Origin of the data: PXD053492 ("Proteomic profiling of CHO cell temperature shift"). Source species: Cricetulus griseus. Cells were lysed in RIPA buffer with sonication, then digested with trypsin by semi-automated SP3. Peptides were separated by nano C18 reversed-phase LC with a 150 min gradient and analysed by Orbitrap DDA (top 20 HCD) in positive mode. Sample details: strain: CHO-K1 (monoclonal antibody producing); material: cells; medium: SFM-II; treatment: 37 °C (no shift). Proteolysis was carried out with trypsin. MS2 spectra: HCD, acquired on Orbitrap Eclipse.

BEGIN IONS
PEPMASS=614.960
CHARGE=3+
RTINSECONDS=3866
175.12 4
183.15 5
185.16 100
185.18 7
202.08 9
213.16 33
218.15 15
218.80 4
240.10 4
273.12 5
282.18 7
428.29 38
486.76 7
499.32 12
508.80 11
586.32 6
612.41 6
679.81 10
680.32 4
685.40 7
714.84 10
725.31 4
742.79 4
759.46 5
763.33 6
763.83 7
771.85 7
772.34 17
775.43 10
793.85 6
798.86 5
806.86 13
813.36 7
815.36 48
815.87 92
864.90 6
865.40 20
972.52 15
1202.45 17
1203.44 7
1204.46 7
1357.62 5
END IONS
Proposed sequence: IVSNASC[Carbamidomethyl]TTDC[Carbamidomethyl]LAPLAK, carrying a sodium ion in place of a proton (+21.982 Da) at an undetermined site - probable, 90%
From protein: glyceraldehyde-3-phosphate dehydrogenase (phosphorylating) (I79_016405, G3HZA8); Location: 17-33; Species: Cricetulus griseus; Measured neutral mass: 1841.858 Da
Assigned peaks: 185.16 (a2), 815.87 (y15²⁺), 815.36 (b8-H2O), 428.29 (y4), 213.16 (b2), 865.40 (y16²⁺), 772.34 (y14²⁺), 218.15 (y2), 806.86 (y15-H2O²⁺), 499.32 (y5), 679.81 (y12²⁺), 202.08 (int(SN)), 282.18 (b3-H2O), 763.83 (y14-NH3²⁺), 612.41 (y6), 763.33 (y14-H2O²⁺), 273.12 (int(SNA))